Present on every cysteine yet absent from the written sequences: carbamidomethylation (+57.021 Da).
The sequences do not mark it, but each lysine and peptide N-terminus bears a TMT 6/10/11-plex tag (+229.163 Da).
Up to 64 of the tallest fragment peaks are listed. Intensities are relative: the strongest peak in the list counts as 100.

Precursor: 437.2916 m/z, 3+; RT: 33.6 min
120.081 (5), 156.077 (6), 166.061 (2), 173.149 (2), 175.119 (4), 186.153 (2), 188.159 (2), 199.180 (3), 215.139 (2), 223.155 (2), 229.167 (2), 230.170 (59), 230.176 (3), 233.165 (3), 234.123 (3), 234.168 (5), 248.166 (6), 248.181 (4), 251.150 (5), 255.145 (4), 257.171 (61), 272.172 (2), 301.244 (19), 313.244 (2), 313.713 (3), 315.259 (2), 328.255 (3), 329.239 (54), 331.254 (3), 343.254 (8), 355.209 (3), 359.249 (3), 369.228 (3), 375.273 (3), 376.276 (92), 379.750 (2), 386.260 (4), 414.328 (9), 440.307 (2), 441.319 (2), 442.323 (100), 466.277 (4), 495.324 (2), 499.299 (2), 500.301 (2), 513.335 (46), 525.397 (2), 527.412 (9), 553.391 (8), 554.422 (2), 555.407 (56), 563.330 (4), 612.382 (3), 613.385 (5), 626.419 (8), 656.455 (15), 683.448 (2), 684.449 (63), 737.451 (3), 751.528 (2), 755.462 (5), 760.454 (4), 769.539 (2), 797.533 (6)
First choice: VLIELHK [almost certain, 99%]
Modified residues: only the fixed ones
Theoretical neutral mass: 1308.8535 Da
Precursor mass error: -0.4 ppm
Share of listed intensity explained: 82%
Backbone bonds with an ion: 6 of 6
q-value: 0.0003
Protein match: Cdc42-interacting protein 4 (Trip10, P97531)
Residues: 267-273
Precursor neutral mass: 1308.853 Da
Order not fixed by the main ion series: none
Explained peaks: 223.16 [LH-28 internal] | 230.17 [intact tag] | 251.15 [LH internal] | 257.17 [y2^2+] | 301.24 [a1] | 313.71 [y3^2+] | 329.24 [b1] | 359.25 [y1-17] | 369.23 [y4-18^2+] | 376.28 [y1] | 414.33 [a2] | 442.32 [b2] | 495.32 [y2-18] | 513.34 [y2] | 527.41 [a3] | 555.41 [b3] | 626.42 [y3] | 656.46 [a4] | 684.45 [b4] | 737.45 [y4-18] | 755.46 [y4] | 769.54 [a5] | 797.53 [b5]

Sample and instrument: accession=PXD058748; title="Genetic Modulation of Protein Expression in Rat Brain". Sample species: Rattus norvegicus. The sample: material: whole brain. Proteolysis was carried out with trypsin. Spectra from Orbitrap Fusion, fragmentation method HCD.